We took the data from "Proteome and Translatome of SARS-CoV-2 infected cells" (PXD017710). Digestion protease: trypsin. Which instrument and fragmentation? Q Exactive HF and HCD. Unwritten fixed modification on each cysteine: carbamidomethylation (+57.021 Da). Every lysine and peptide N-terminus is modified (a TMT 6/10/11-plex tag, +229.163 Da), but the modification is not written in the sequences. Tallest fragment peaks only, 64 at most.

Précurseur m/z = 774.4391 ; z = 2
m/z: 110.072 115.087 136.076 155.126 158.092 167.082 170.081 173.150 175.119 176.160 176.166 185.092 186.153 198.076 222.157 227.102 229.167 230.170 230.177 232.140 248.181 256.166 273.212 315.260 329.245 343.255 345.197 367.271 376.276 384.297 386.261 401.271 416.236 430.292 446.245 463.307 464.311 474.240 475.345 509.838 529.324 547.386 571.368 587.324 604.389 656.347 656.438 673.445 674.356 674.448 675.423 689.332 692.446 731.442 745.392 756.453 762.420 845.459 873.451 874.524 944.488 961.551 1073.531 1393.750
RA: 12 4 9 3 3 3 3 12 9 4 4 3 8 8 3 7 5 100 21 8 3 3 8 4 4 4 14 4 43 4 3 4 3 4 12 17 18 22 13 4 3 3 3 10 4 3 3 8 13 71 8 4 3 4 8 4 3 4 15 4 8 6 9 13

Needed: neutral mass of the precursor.
M = (m/z − 1.00728) × 2 = 1546.864 Da.

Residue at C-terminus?
Lysine (K).

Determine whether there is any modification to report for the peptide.
No reportable modification.

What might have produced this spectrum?
* DELSAQAEVK [secure, 99%]

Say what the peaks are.
m/z 230.170: whole tag
m/z 345.197: b1
m/z 376.276: y1
m/z 446.245: a2
m/z 474.240: b2
m/z 475.345: y2
m/z 587.324: b3
m/z 604.389: y3
m/z 656.347: b4-H2O
m/z 674.356: b4
m/z 675.423: y4
m/z 745.392: b5
m/z 845.459: a6
m/z 873.451: b6
m/z 874.524: y6
m/z 944.488: b7
m/z 961.551: y7
m/z 1073.531: b8